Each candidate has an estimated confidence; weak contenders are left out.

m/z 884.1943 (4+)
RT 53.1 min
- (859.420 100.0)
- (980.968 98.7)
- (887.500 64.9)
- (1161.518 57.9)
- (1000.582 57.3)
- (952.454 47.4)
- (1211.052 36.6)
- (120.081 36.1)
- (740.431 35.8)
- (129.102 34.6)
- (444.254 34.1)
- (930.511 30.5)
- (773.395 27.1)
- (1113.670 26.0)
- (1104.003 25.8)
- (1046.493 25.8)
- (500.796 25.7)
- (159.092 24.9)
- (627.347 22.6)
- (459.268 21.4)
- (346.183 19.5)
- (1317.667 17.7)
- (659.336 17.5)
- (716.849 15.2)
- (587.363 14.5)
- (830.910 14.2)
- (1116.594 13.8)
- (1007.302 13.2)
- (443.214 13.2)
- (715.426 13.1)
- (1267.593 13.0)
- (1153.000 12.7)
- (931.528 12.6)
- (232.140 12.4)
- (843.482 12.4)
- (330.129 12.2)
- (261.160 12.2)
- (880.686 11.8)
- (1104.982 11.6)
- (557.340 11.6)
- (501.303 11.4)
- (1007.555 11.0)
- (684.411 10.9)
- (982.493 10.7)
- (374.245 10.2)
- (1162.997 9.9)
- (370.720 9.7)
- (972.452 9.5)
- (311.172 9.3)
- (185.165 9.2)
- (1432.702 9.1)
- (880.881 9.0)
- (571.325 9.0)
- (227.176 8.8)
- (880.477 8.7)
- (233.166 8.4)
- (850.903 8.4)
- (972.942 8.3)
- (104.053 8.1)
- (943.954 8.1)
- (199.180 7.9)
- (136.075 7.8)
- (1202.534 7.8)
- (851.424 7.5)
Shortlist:
1. TSKPNVIFILVDDMGWGDLDSNWSQQKLNGR (confidence 99%)
Mods: none | Chemical formula: C156H241N43O49S | Calculated mass: 3532.7409 Da | Precursor mass error: +2.0 ppm | Intensity explained: 87% | Bonds covered: 24 of 30 | Taxon: Akkermansia muciniphila | Precursor neutral mass: 3532.748 Da
Fragment matches: 859.420 y(15)^2, 980.968 y(17)^2, 887.500 b(8), 1161.518 y(20)^2, 1000.582 b(9), 952.454 y(16)^2, 1211.052 y(21)^2, 120.081 F immonium, 740.431 b(7), 444.254 b(8)^2, 930.511 y(8), 773.395 y(13)^2, 1113.670 b(10), 1104.003 y(19)^2, 1046.493 y(18)^2, 500.796 b(9)^2, 159.092 b(3)^2, 627.347 b(6), 459.268 y(4), 346.183 y(3), 1317.667 y(11), 659.336 y(11)^2, 716.849 y(12)^2, 587.363 y(5), 830.910 y(14)^2, 1116.594 y(9), 443.214 internal LVDD, 715.426 y(6), 1267.593 y(22)^2, 1153.000 y(20)-NH3^2, 232.140 y(2), 843.482 y(7), 330.129 internal VDD, 261.160 internal IF, 557.340 b(10)^2, 684.411 internal PNVIFI, 374.245 internal IFI, 370.720 b(7)^2, 972.452 y(17)-NH3^2, 311.172 internal PNV, 1432.702 y(12), 571.325 internal PNVIF, 227.176 internal IL, 233.166 internal IF-CO, 850.903 y(15)-NH3^2, 104.053 M immonium, 943.954 y(16)-NH3^2, 199.180 internal IL-CO, 1202.534 y(21)-NH3^2

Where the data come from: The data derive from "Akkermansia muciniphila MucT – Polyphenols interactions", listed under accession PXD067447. The biological material was derived from Akkermansia muciniphila ATCC BAA-835. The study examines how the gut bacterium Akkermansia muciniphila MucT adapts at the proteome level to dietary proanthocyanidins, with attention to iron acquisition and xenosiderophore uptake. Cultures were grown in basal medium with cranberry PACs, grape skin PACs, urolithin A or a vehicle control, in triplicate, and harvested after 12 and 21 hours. The sample: strain: MucT (ATCC BAA-835); material: cells; medium: basal medium; treatment: vehicle control; time: 12 h. Digestion: trypsin. Acquired on Orbitrap Exploris 480 with HCD.